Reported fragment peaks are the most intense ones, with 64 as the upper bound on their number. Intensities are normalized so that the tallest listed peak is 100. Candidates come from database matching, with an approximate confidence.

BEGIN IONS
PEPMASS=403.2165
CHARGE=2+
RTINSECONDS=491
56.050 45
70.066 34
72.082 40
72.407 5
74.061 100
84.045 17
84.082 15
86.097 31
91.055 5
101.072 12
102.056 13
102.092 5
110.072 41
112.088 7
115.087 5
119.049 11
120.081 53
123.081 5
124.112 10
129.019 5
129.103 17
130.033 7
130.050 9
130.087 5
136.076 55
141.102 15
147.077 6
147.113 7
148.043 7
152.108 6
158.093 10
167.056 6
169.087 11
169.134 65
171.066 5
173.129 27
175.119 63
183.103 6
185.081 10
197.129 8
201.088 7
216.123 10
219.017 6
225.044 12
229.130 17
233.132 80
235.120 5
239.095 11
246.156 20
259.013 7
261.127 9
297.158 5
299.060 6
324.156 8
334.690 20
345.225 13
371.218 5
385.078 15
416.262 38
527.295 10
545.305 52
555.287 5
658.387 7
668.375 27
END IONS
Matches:
1. M(ox)IEAVAR - near certain
PTMs: oxidation on M1; Formula: C33H60N10O11S; Mass error: +2.6 ppm; Intensity explained: 37%; Precursor neutral mass: 804.418 Da; Order not fixed by the main ion series: none
Peak identities: a2 (233.132), y1 (175.119), y5 (545.305), immonium V (72.082), y4 (416.262), immonium L/I (86.097), y2 (246.156), immonium E-H2O (84.045), y2-NH3 (229.130), immonium E (102.056), y3 (345.225), y1-NH3 (158.093), y5-H2O (527.295), b2 (261.127), b2-CH4SO (197.129), y6 (658.387), immonium R-NH3 (112.088), precursor-CH4SO^2+ (371.218)

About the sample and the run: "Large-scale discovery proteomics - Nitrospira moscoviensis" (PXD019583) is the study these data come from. Organism of origin: Nitrospira moscoviensis. Recorded for this sample: strain: M-1; genome: NZ_CP011801.1; material: cells; medium: NOB mineral salts medium with nitrite; setting: membrane bioreactor, steady state; extract: membrane protein fraction (DDM solubilised). The proteins had been digested by trypsin. What were the spectra measured on? Q Exactive.